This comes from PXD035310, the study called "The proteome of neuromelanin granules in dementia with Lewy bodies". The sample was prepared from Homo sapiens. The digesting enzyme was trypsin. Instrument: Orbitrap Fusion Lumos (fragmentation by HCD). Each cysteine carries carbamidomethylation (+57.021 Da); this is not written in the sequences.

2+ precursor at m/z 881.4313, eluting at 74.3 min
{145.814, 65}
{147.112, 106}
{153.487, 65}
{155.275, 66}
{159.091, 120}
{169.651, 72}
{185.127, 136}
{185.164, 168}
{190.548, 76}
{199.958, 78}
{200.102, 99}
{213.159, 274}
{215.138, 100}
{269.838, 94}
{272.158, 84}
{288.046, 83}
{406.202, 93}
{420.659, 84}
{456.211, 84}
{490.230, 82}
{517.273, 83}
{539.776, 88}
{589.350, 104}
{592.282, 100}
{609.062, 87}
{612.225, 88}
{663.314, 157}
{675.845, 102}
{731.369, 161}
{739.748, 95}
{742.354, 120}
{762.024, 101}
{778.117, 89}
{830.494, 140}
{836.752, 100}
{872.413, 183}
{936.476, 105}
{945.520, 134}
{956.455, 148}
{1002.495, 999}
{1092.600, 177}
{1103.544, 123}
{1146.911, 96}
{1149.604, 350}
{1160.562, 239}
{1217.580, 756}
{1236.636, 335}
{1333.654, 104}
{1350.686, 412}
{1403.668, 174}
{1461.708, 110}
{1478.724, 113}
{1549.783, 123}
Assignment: IASSWGGTPIEAWSSGR, very high, 99%
Mods: none; Elemental formula: C78H116N22O25; Calculated monoisotopic mass: 1760.8482 Da; Precursor error: -0.1 ppm; Matched intensity: 39%; Bond coverage: 10 of 16; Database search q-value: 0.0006; Neutral mass: 1760.848 Da; Termini: one end was not made by the enzyme
Peak annotations:
mz,ion
159.091,imm(W)
185.127,b2
272.158,b3
406.202,y4
592.282,y5
663.314,y6
742.354,b8-H2O
872.413,precursor-H2O²⁺
1002.495,y9
1103.544,y10
1160.562,y11
1217.580,y12
1403.668,y13